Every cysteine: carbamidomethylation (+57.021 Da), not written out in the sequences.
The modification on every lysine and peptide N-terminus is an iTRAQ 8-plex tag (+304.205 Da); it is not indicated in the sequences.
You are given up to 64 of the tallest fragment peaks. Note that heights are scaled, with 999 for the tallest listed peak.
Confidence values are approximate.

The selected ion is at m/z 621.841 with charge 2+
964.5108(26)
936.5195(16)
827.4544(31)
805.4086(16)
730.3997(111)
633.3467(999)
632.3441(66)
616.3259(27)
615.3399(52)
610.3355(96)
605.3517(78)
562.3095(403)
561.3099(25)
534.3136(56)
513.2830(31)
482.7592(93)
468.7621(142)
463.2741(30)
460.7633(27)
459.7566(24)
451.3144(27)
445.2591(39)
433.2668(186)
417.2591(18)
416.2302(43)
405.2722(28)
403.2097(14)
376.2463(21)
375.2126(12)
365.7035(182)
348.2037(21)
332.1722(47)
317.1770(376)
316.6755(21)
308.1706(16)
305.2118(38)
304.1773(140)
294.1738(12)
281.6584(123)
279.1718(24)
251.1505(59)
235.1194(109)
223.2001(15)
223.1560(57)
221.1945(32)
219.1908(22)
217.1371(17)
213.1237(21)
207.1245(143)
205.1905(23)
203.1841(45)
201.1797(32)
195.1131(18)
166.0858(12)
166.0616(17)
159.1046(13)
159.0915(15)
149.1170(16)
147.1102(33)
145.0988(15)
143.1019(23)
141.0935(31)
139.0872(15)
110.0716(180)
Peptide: QEAPPHIF (99%)
Mods: only the fixed ones
Backbone bonds with an ion: 7 of 7
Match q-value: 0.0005
Measured neutral mass: 1241.667 Da
Cleavage: one end was not made by the enzyme
Annotated peaks: immonium H (110.07), y1+ (166.09), internal PP (195.11), internal PH-CO (207.12), internal HI-CO (223.16), internal PH (235.12), internal HI (251.15), y2+ (279.17), intact tag (305.21), internal PPH (332.17), internal PHI (348.20), internal APPH (403.21), a1+ (405.27), y3+ (416.23), b1+ (433.27), b6++ (482.76), y4+ (513.28), a2+ (534.31), b2+ (562.31), a3+ (605.35), y5+ (610.34), b3-H2O+ (615.34), b3-NH3+ (616.33), b3+ (633.35), b4+ (730.40), b5+ (827.45), a6+ (936.52), b6+ (964.51)

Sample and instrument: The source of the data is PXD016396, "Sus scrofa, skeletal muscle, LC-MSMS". Sample origin: Sus scrofa domesticus. Sample details: run type: fraction series; strain: Duroc x Landrace x Large White crossbred; material: longissimus dorsi skeletal muscle; multiplexed diets: control (1.31% lysine), lysine deficiency (0.83% lysine), lysine rescue, pooled reference; fraction: 10. Protein cleavage by trypsin. Fragment spectra were generated by HCD and measured on Orbitrap Fusion.